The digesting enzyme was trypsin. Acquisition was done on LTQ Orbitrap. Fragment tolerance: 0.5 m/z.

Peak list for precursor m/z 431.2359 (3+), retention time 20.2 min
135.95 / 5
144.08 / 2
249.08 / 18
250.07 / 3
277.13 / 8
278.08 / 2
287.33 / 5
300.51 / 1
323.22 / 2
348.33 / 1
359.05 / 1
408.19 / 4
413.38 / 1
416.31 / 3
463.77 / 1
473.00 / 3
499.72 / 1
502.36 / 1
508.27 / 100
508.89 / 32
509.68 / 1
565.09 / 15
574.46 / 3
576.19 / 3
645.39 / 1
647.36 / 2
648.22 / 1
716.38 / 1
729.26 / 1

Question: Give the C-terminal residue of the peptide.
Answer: Lysine, symbol K.

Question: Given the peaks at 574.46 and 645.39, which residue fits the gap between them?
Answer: Taking the difference yields 70.93, in agreement with alanine (A), residue mass 71.04.

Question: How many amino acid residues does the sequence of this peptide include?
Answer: Residues: 12.

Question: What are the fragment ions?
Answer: 287.33 = y(2) +K(+6.02)K(+6.02); 574.46 = y(5) +GDD; 645.39 = y(6) +A; 716.38 = y(7) +A; 408.19 = y(8)^2 +V; 473.00 = y(9)^2 +E; 508.27 = y(10)^2 +A; 565.09 = y(11)^2 +L; 277.13 = b(2) +YL; 576.19 = b(5) +AEV; 647.36 = b(6) +A; 249.08 = a(2)

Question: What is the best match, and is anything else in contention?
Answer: YLAEVAAGDDK(+6.02)K(+6.02) (99%)

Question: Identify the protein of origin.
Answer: 14-3-3 protein zeta/delta (Ywhaz, P63101), residues 128 to 139.

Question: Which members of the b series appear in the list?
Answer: b2, b5 and b6.